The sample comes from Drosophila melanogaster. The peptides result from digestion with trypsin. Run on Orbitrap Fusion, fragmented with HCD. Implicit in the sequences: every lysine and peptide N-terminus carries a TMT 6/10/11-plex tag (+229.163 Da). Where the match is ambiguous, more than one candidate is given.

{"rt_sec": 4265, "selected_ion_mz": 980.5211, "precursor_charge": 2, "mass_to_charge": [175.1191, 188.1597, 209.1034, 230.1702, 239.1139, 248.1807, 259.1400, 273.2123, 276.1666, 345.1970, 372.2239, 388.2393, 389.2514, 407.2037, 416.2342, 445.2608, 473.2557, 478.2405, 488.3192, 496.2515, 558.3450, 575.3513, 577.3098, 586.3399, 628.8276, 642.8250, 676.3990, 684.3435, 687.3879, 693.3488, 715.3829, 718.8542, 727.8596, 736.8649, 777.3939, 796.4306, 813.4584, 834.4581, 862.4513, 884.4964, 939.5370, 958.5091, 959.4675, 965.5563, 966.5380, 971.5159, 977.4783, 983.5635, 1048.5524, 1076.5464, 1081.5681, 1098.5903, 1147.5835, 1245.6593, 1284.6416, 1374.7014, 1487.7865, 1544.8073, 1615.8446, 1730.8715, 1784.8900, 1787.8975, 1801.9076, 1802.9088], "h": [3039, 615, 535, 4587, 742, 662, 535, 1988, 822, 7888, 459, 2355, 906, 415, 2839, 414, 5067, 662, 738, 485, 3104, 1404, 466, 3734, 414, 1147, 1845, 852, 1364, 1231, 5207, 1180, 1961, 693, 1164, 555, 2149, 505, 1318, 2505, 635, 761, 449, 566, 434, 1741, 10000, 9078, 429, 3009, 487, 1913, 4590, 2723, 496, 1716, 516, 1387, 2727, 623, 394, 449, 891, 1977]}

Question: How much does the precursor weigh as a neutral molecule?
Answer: Neutral mass: 1959.028 Da; formula: (m/z − 1.00728) × 2.

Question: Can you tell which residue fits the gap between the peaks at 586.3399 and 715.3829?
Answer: Measured gap 129.0430 versus residue mass 129.0426: a match to glutamate (E).

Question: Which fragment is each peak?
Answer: 175.1191 is y1 +R, 276.1666 is y2 +T, 389.2514 is y3 +L, 488.3192 is y4 +V, 575.3513 is y5 +S, 676.3990 is y6 +T, 813.4584 is y7 +H, 884.4964 is y8 +A, 983.5635 is y9 +V, 1098.5903 is y10 +D, 1245.6593 is y11 +F, 1374.7014 is y12 +E, 1487.7865 is y13 +L, 1544.8073 is y14 +G, 1615.8446 is y15 +A, 345.1970 is b1 +D, 416.2342 is b2 +A, 473.2557 is b3 +G, 586.3399 is b4 +L, 715.3829 is b5 +E, 862.4513 is b6 +F, 977.4783 is b7 +D, 1076.5464 is b8 +V, 1147.5835 is b9 +A, 1284.6416 is b10 +H, 642.8250 is b10++, 693.3488 is b11++ +T, 736.8649 is b12++ +S, 259.1400 is y2-NH3, 372.2239 is y3-NH3, 796.4306 is y7-NH3, 965.5563 is y9-H2O, 966.5380 is y9-NH3, 1081.5681 is y10-NH3, 959.4675 is b7-H2O, 684.3435 is b11-H2O++, 727.8596 is b12-H2O++, 777.3939 is b13-H2O++, 388.2393 is a2, 445.2608 is a3, 558.3450 is a4, 687.3879 is a5, 834.4581 is a6, 1048.5524 is a8, 971.5159 is p-H2O++, 209.1034 is internal AH, 239.1139 is internal HT, 230.1702 is tag ion

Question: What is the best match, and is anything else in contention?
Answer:
#1 DAGLEFDVAHTSVLTR [secure]